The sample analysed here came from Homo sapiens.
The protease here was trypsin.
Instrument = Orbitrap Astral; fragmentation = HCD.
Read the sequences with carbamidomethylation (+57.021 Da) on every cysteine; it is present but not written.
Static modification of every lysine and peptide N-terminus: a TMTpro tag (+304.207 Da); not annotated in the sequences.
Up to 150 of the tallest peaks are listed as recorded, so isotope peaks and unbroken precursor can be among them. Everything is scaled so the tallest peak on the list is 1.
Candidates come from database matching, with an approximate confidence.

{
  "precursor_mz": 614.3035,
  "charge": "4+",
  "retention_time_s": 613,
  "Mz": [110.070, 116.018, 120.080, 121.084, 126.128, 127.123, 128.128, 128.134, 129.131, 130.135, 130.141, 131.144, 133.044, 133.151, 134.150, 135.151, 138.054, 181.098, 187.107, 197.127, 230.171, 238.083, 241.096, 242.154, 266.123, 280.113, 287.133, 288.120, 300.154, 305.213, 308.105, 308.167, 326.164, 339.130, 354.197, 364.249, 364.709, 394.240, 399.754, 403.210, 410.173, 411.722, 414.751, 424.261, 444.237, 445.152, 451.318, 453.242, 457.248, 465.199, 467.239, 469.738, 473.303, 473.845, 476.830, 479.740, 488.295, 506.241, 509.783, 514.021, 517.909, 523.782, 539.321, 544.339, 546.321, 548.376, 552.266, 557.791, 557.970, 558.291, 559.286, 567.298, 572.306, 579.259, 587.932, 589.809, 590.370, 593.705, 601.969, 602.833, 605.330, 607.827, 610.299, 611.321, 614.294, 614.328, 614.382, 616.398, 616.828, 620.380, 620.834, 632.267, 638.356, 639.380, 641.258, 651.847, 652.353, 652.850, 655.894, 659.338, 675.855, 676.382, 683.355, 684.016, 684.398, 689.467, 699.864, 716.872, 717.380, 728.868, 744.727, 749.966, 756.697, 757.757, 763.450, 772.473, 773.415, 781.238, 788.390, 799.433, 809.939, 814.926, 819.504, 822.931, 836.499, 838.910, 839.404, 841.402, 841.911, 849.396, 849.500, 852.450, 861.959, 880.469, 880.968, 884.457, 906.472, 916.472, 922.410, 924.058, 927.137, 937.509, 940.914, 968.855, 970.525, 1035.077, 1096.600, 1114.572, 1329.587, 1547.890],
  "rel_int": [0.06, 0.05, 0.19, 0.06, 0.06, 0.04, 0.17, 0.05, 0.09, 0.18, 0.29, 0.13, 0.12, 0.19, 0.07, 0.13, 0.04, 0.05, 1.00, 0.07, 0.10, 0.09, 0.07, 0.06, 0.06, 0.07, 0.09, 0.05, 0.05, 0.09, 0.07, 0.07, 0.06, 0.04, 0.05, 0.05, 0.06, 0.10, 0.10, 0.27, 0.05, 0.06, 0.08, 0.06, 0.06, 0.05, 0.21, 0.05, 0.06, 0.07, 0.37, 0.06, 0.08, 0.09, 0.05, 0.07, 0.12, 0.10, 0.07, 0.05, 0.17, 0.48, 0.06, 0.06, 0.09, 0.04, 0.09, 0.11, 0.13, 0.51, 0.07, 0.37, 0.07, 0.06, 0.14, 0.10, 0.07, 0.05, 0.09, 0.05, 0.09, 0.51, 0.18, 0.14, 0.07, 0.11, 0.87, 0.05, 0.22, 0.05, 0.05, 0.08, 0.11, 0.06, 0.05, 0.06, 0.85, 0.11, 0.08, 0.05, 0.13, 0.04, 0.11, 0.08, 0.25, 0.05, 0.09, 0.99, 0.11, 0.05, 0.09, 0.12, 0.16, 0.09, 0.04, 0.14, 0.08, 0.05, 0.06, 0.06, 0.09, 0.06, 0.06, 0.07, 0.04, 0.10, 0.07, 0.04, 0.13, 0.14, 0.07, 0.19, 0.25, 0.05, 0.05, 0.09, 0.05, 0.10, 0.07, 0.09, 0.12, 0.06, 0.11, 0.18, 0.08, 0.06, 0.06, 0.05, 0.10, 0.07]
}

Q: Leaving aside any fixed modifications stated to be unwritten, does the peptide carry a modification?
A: Negative.

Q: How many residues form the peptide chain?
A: Number of residues: 19.

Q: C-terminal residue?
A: Residue: alanine (A).

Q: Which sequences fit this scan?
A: AYHEQLSVAEITNACFEPA (99%)

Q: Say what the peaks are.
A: 110.070 imm. H; 120.080 imm. F; 126.128 tag reporter; 127.123 tag reporter; 128.128 tag reporter; 128.134 tag reporter; 129.131 tag reporter; 130.135 tag reporter; 130.141 tag reporter; 131.144 tag reporter; 133.044 imm. C(cam); 133.151 tag reporter; 134.150 tag reporter; 135.151 tag reporter; 187.107 y2; 280.113 internal CF-CO; 287.133 internal TNA; 300.154 internal VAE; 305.213 tag ion; 308.105 internal CF; 403.210 b4(2+); 467.239 b5(2+); 523.782 b6(2+); 558.291 b7-H2O(2+); 567.298 b7(2+); 607.827 b8-H2O(2+); 616.828 b8(2+); 652.353 b9(2+); 652.850 b9(2+) M+1; 716.872 b10(2+); 717.380 b10(2+) M+1; 773.415 b11(2+); 814.926 b12-H2O(2+); 916.472 b14(2+)

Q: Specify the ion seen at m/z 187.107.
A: You are looking at y2 at m/z 187.107, which corresponds to the last 2 residues (PA), charge 1+.

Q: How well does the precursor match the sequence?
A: Error in ppm: -0.4 (calculated m/z 614.3037).

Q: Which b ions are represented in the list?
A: b4, b5, b6, b7, b8, b9, b10, b11 and b14.

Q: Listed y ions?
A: y2.